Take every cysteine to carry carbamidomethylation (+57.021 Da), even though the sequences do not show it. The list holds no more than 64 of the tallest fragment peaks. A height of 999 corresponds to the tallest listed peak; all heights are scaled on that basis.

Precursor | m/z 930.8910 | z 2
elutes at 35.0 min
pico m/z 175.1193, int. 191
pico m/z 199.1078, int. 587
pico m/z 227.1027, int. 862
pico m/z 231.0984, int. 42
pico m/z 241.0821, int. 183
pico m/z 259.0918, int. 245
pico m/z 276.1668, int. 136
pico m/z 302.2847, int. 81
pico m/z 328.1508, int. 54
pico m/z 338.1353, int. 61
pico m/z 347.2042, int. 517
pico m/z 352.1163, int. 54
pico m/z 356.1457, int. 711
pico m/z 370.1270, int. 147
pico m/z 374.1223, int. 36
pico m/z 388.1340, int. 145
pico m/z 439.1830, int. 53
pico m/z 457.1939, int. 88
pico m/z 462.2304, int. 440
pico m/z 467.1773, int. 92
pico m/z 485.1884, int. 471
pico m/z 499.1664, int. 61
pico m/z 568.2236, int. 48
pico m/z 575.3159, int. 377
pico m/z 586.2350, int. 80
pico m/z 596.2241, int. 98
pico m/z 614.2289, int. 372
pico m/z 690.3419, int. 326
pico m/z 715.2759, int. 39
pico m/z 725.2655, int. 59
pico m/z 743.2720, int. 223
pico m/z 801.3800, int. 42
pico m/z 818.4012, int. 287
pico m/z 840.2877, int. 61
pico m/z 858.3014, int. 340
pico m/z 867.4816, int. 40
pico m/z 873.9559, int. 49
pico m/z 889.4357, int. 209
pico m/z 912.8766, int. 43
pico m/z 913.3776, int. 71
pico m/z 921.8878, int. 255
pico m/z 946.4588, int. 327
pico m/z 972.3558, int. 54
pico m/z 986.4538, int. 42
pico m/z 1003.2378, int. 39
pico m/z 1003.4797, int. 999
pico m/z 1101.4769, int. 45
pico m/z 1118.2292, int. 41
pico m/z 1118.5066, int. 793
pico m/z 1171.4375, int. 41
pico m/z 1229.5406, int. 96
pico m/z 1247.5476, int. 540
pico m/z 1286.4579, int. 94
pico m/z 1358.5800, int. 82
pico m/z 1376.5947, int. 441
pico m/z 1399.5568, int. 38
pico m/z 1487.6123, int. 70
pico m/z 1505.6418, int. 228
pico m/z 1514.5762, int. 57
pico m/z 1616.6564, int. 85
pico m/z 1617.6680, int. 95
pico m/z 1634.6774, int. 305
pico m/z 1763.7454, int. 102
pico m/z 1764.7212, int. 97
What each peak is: 175.1193 = y1 +R, 276.1668 = y2 +T, 347.2042 = y3 +A, 462.2304 = y4 +D, 575.3159 = y5 +I, 690.3419 = y6 +D, 818.4012 = y7 +Q, 889.4357 = y8 +A, 946.4588 = y9 +G, 1003.4797 = y10 +G, 1118.5066 = y11 +D, 1247.5476 = y12 +E, 1376.5947 = y13 +E, 1505.6418 = y14 +E, 1634.6774 = y15 +E, 227.1027 = b2 +PE, 356.1457 = b3 +E, 485.1884 = b4 +E, 614.2289 = b5 +E, 743.2720 = b6 +E, 858.3014 = b7 +D, 1171.4375 = b11, 1286.4579 = b12 +D, 1399.5568 = b13 +I, 1514.5762 = b14 +D, 801.3800 = y7-NH3, 986.4538 = y10-NH3, 1101.4769 = y11-NH3, 1229.5406 = y12-H2O, 1358.5800 = y13-H2O, 1487.6123 = y14-H2O, 1616.6564 = y15-H2O, 338.1353 = b3-H2O, 467.1773 = b4-H2O, 596.2241 = b5-H2O, 725.2655 = b6-H2O, 840.2877 = b7-H2O, 199.1078 = a2, 328.1508 = a3, 457.1939 = a4, 586.2350 = a5, 715.2759 = a6, 921.8878 = parent-H2O++, 231.0984 = internal EE-CO, 241.0821 = internal EE-H2O, 259.0918 = internal EE, 370.1270 = internal EEE-H2O, 374.1223 = internal EED, 388.1340 = internal EEE, 1617.6680 = y15-H2O M+1
Likeliest peptide: PEEEEEDGGAQDIDATR
P(correct): 99%
PTMs: none | Elemental formula: C73H113N21O36 | Precursor error: +0.9 ppm | Explained intensity: 94% | Protein: AAA+ ATPase domain-containing protein (Esi_0058_0015, D7G4Q9) | Taxon: Ectocarpus siliculosus | Precursor neutral mass: 1859.767 Da

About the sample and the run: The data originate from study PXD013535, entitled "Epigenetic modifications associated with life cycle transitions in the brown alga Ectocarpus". Sample species: Ectocarpus siliculosus. Sample conditions: strain: Ec32; material: histones from isolated nuclei; extract: acid-extracted histones, SDS-PAGE gel band, protease digest. Digestion: trypsin. Setup: Q Exactive HF-X, HCD.